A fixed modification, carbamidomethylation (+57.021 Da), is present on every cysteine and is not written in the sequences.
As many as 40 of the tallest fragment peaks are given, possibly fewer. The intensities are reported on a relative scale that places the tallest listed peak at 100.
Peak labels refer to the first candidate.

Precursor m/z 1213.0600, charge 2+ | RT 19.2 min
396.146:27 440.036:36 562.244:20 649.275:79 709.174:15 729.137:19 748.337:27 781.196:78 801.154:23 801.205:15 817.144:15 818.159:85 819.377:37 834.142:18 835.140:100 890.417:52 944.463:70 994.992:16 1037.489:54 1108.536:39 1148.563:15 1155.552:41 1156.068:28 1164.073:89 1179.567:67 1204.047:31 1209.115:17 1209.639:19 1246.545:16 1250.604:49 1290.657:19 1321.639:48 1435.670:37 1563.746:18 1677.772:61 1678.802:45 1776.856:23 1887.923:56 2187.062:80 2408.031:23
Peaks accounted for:
562.24 → y4
649.28 → y5
748.34 → b7
819.38 → y7
890.42 → y8
944.46 → y18^2
994.99 → y19^2
1037.49 → y9
1108.54 → y10
1148.56 → b12-98
1164.07 → precursor-98^2
1179.57 → y11
1204.05 → precursor-18^2
1246.55 → b12
1250.60 → y12
1290.66 → b14-98
1321.64 → y13
1435.67 → y14
1563.75 → y15
1677.77 → b17
1776.86 → b18
1887.92 → y18
2187.06 → y21
Candidate: S(+79.97)APTTPINQNAAAAFAAVSEEER (prob. 70%); else SAPTT(+79.97)PINQNAAAAFAAVSEEER (prob. 15%); else SAPT(+79.97)TPINQNAAAAFAAVSEEER (prob. 10%)
Positional isomers that this scan does not fully resolve.
Neutral mass: 2424.105 Da

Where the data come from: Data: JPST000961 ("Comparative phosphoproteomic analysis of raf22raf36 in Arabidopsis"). Species sampled: Arabidopsis thaliana. Proteolysis was carried out with trypsin. What were the spectra measured on? TripleTOF 5600.